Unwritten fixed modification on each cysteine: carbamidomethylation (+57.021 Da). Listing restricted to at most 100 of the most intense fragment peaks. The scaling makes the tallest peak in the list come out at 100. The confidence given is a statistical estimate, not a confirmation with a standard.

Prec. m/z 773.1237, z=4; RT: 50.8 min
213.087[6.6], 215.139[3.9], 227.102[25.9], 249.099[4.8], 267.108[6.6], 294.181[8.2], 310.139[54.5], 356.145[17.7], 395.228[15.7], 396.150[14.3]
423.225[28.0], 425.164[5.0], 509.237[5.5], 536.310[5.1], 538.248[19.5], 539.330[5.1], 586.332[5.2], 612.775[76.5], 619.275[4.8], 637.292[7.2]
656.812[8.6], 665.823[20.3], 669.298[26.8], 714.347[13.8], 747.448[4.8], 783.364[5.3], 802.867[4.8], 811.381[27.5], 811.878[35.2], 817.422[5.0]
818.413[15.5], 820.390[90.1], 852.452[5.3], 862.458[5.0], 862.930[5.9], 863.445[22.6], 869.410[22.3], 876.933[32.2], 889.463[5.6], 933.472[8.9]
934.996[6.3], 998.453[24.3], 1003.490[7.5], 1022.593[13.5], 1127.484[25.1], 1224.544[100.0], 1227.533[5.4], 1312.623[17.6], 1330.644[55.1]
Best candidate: EHEIQLLTHNDPPDILPEESIMDEFK, probability 99%
Modified residues: none
Matched intensity: 90%
Backbone bonds with an ion: 18 of 25
Source protein: GCS light chain (NEZAVI_LOCUS4331, A0A9P0H428)
Location: 184-209
Neutral mass: 3088.466 Da
Order not shown by the fragments: E1-H2, T8-D11, S20-I21, F25-K26
Peak identities:
1224.544 → y10
820.390 → b14²⁺
612.775 → y10²⁺
1330.644 → b11
310.139 → int DPP
811.878 → b14-NH3²⁺
876.933 → b15²⁺
423.225 → y3
811.381 → b14-H2O²⁺
669.298 → y5
227.102 → int PE
1127.484 → y9
998.453 → y8
863.445 → b7
869.410 → y7
665.823 → b11²⁺
538.248 → y4
356.145 → int PEE
1312.623 → b11-H2O
818.413 → y21³⁺
396.150 → b3
714.347 → b12²⁺
933.472 → b16²⁺
656.812 → b11-H2O²⁺
294.181 → y2
637.292 → b5
267.108 → b2
213.087 → int DP
509.237 → b4
783.364 → y13²⁺
536.310 → int PPDIL
425.164 → int DPPD
619.275 → b5-H2O
249.099 → b2-H2O
215.139 → int LT

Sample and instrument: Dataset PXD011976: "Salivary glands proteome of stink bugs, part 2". Taxon: Nezara viridula. The sample: material: salivary glands; sex and stage: mature female; extract: soluble protein extract, trypsin digest. Enzyme: trypsin. Analysis was carried out on Q Exactive Plus.